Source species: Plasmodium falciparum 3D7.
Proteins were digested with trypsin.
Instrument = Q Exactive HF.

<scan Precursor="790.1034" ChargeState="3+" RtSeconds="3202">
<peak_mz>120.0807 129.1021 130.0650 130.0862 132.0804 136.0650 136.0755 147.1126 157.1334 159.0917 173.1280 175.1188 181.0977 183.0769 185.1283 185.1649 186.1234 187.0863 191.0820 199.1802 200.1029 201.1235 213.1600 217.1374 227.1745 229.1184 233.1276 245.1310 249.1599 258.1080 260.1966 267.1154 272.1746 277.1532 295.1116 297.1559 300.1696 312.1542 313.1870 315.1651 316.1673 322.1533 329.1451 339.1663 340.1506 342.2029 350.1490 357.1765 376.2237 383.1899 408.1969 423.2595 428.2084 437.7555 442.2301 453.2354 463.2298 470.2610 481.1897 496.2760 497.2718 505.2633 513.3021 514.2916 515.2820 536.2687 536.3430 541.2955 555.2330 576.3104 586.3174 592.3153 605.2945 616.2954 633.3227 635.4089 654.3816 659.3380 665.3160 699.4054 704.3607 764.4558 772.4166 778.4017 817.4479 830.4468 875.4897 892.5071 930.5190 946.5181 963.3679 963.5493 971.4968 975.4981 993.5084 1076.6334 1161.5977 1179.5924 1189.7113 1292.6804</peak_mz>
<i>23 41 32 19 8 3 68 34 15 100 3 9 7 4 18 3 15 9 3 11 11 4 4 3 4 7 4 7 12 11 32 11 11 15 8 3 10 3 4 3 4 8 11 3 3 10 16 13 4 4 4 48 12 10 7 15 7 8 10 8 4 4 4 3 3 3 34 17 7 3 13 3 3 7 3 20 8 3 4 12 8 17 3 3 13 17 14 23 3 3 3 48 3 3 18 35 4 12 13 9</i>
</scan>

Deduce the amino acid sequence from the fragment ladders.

Precursor m/z 790.1034 at 3+ works out to 2367.288 Da neutral mass.

The y-ion series, read from the C-terminus, with a start of 19.018 (water plus a proton):
y1 147.1126: +128.0948 = K
y2 260.1966: +113.0840 = L/I
y3 423.2595: +163.0629 = Y
y4 536.3430: +113.0835 = L/I
y5 635.4089: +99.0659 = V
y6 764.4558: +129.0469 = E
y7 892.5071: +128.0513 = Q
y8 963.5493: +71.0422 = A
y9 1076.6334: +113.0841 = L/I
y10 1189.7113: +113.0779 = L/I
Step from the final y ion to the whole peptide (MH+): 1178.58 = an unread stretch

The b-ion series, read from the N-terminus, with a start of 1.007 (one proton):
b2 186.1234: +185.1161 = perhaps G + K (order unknown)
b3 315.1651: +129.0417 = E
b5 515.2820: +200.1169 = perhaps L/I + S, or T + V (order unknown)
b6 586.3174: +71.0354 = A
b7 699.4054: +113.0880 = L/I
b8 830.4468: +131.0414 = M
b9 993.5084: +163.0616 = Y
b10 1179.5924: +186.0840 = W
b11 1292.6804: +113.0880 = L/I

What the steps support is <185.1161>E<200.1169>ALMYWLLAQEVLYLK; they leave the rest open. Each L may be isoleucine.

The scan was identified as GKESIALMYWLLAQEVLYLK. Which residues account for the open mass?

The gap of 185.1161 is GK, calculated 185.116.
The gap of 200.1169 is SI, calculated 200.116.
Total: 2367.291 Da calculated, 2367.288 Da from the precursor.

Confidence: confident
Identified fragments: 147.1126 = y1, 260.1966 = y2, 423.2595 = y3, 536.3430 = y4, 635.4089 = y5, 764.4558 = y6, 892.5071 = y7, 963.5493 = y8, 1076.6334 = y9, 1189.7113 = y10, 186.1234 = b2, 315.1651 = b3, 515.2820 = b5, 586.3174 = b6, 699.4054 = b7, 830.4468 = b8, 993.5084 = b9, 1179.5924 = b10, 1292.6804 = b11, 129.1021 = y1-H2O, 130.0862 = y1-NH3, 875.4897 = y7-NH3, 437.7555 = y7-H2O^2+, 946.5181 = y8-NH3, 297.1559 = b3-H2O, 497.2718 = b5-H2O, 975.4981 = b9-H2O, 157.1334 = internal-IA-CO, 173.1280 = internal-SI-CO, 185.1283 = internal-IA, 185.1649 = internal-VL-CO, 199.1802 = internal-LL-CO, 200.1029 = internal-AQ, 201.1235 = internal-SI, 213.1600 = internal-VL, 217.1374 = internal-LM-CO, 227.1745 = internal-LL, 229.1184 = internal-EV, 245.1310 = internal-LM, 249.1599 = internal-LY-CO, 258.1080 = internal-QE, 267.1154 = internal-MY-CO, 272.1746 = internal-WL-CO, 277.1532 = internal-LY, 295.1116 = internal-MY, 300.1696 = internal-WL, 313.1870 = internal-LAQ, 316.1673 = internal-ALM, 322.1533 = internal-YW-CO, 329.1451 = internal-AQE, 339.1663 = internal-QEV-H2O, 342.2029 = internal-EVL, 350.1490 = internal-YW, 357.1765 = internal-QEV, 376.2237 = internal-VLY, 408.1969 = internal-LMY, 442.2301 = internal-LAQE, 463.2298 = internal-YWL, 470.2610 = internal-QEVL, 481.1897 = internal-MYW, 505.2633 = internal-EVLY, 136.0755 = imm Y, 159.0917 = imm W